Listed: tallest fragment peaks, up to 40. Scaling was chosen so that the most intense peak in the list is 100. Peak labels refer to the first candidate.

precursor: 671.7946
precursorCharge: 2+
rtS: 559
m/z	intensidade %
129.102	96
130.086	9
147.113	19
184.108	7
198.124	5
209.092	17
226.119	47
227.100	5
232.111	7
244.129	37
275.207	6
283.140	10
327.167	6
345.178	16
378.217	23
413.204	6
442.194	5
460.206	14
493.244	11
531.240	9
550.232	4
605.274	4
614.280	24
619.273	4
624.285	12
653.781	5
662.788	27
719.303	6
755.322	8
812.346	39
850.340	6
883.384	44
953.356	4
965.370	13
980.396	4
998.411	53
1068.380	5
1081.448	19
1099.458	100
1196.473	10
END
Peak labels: 147.113 y1 | 275.207 y2 | 378.217 y3 | 493.244 y4 | 624.285 y5 | 755.322 y6 | 812.346 y7 | 883.384 y8 | 442.194 y8 2+ | 998.411 y9 | 1099.458 y10 | 550.232 y10 2+ | 614.280 y11 2+ | 244.129 b2 | 345.178 b3 | 460.206 b4 | 531.240 b5 | 719.303 b7 | 850.340 b8 | 965.370 b9 | 1068.380 b10 | 1196.473 b11 | 129.102 y1-H2O | 130.086 y1-NH3 | 980.396 y9-H2O | 1081.448 y10-H2O | 605.274 y11-H2O 2+ | 226.119 b2-H2O | 227.100 b2-NH3 | 327.167 b3-H2O | 662.788 p-H2O 2+ | 232.111 int(CK)
Peptide: DKTDAGMMDCKK
Est. probability: 0.99
Modified residues: none
Chemical formula: C52H91N15O20S3
Monoisotopic mass: 1341.5727 Da
Precursor mass error: +1.5 ppm
Share of listed intensity explained: 92%
Bond coverage: 11 of 11
Protein match: Elongation factor Ts (tsf, B2UPX5)
Position in protein: 14-25

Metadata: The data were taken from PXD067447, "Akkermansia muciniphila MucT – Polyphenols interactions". The sample is from Akkermansia muciniphila ATCC BAA-835. Sample conditions: strain: MucT (ATCC BAA-835); material: cells; medium: basal medium; treatment: vehicle control; time: 21 h. Digested with trypsin. Which instrument and fragmentation? Orbitrap Exploris 480 and HCD.